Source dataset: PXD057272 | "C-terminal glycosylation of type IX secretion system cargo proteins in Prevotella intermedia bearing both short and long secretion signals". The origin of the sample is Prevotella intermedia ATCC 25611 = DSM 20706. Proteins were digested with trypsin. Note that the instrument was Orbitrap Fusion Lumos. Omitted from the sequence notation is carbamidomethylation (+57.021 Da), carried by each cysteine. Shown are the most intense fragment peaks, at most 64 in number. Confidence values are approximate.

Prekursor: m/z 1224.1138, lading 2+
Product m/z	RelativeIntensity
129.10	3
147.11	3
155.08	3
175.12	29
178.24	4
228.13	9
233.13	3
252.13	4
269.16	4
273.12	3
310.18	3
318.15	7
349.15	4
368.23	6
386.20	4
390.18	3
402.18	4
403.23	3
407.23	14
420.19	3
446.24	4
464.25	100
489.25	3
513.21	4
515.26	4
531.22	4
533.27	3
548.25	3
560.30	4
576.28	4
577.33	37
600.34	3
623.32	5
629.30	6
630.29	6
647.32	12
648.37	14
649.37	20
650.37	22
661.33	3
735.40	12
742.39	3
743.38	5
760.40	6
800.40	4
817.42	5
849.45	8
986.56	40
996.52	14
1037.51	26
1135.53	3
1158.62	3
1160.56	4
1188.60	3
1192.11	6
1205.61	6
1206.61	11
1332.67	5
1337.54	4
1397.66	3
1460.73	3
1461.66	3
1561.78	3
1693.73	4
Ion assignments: y10 (986.56), y1 (175.12), p-CH4SO^2 (1192.11), b3 (368.23), y14 (1332.67), b2-NH3 (252.13), b2 (269.16), b14-CH4SO (1397.66), y15 (1460.73), y12 (1158.62), y16 (1561.78), b14 (1461.66)
Possible sequences:
1. [Delta:H(2)C(2)]-NKVSGVQM[Oxidation]TQSSGDPGSSSGILIR (prob. 35%)
Observed mass: 2446.213 Da